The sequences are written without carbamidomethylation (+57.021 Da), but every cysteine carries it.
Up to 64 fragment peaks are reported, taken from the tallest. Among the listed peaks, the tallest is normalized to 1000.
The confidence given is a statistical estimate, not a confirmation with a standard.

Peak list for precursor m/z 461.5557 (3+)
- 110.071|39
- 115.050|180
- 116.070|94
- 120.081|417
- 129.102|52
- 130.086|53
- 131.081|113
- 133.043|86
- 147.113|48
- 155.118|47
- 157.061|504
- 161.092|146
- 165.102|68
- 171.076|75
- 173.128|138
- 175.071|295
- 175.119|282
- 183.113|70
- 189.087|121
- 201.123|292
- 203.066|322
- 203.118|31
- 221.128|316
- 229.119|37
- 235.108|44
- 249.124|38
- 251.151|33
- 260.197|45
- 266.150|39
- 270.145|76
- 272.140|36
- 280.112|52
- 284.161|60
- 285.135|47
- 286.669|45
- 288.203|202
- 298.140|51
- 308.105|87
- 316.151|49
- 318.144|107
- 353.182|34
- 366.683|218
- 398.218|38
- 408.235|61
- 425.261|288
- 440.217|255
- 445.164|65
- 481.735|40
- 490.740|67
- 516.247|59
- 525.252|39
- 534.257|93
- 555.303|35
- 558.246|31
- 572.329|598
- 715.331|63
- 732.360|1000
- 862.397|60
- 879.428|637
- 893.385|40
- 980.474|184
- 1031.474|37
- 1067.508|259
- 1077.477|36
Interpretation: SDLSTFCFHLR, 0.99
Molecular formula: C61H91N17O18S
Intensity explained: 80%
Source protein: Nck-associated protein 1-like (NCKAP1L, P55160)
Measured neutral mass: 1381.645 Da
Interpreted peaks: 175.119 [y1+], 288.203 [y2+], 425.261 [y3+], 572.329 [y4+], 286.669 [y4++], 732.360 [y5+], 366.683 [y5++], 879.428 [y6+], 440.217 [y6++], 980.474 [y7+], 490.740 [y7++], 1067.508 [y8+], 534.257 [y8++], 203.066 [b2+], 316.151 [b3+], 408.235 [y3-NH3+], 555.303 [y4-NH3+], 715.331 [y5-NH3+], 862.397 [y6-NH3+], 481.735 [y7-H2O++], 525.252 [y8-H2O++], 298.140 [b3-H2O+], 175.071 [a2+], 161.092 [int ST-CO], 171.076 [int ST-H2O], 173.128 [int LS-CO], 183.113 [int LS-H2O], 189.087 [int ST], 201.123 [int LS], 221.128 [int TF-CO], 229.119 [int DL], 249.124 [int TF], 251.151 [int HL], 280.112 [int FC-CO], 285.135 [int FH], 308.105 [int FC], 398.218 [int FHL], 445.164 [int CFH], 558.246 [int CFHL], 110.071 [Imm-H], 120.081 [Imm-F], 133.043 [Imm-C(cam)]

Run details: Sampled organism(s): Homo sapiens. How were the ions fragmented? By HCD.